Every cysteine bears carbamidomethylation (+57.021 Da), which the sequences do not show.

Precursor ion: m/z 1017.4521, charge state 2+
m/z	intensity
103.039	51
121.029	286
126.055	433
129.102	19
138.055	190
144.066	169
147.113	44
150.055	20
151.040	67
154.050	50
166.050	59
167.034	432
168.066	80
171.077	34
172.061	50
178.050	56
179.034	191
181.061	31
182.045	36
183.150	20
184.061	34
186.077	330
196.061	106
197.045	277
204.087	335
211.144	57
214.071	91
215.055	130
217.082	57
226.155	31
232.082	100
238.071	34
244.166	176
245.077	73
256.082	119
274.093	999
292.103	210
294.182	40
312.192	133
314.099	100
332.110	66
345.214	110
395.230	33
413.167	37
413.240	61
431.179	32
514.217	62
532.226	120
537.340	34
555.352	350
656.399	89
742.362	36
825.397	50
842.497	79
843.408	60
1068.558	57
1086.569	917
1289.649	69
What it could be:
1) DESVTPLTPK + O-linked sugar of composition HexNAc1Hex1NeuAc2 (+947.323 Da) (site open) | highly likely, 90%
Fragment ions: NeuAc-H2O oxonium (274.093), Y0 (1086.569), y5 (555.352), HexNAc oxonium (204.087), HexNAc-H2O oxonium (186.077), NeuAc oxonium (292.103), HexNAc fragment oxonium (138.055), y2 (244.166), HexNAc fragment oxonium (144.066), internal TPL (312.192), b5 (532.226), y3 (345.214), b3-H2O (314.099), y6 (656.399), HexNAc-2H2O oxonium (168.066), y8 (842.497), b2 (245.077), Y1 (1289.649), b3 (332.110), b5-H2O (514.217), y8-NH3 2+ (413.240), b8 (843.408), a2 (217.082), internal PL (211.144), b8-H2O (825.397), y1 (147.113), internal TPL-H2O (294.182), b4-H2O (413.167), b7 (742.362), y5-H2O (537.340), b4 (431.179), y2-H2O (226.155), internal PL-CO (183.150), y1-H2O (129.102)

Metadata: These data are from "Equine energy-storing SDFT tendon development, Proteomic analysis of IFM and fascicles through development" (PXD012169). Taxon: Equus caballus. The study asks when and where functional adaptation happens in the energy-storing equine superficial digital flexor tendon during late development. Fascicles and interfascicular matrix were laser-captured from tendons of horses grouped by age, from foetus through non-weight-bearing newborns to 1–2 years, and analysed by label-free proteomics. Conditions of this sample: material: superficial digital flexor tendon fascicles; time: foetus (6-9 months gestation). Protein digestion was performed with trypsin. Measured on Q Exactive.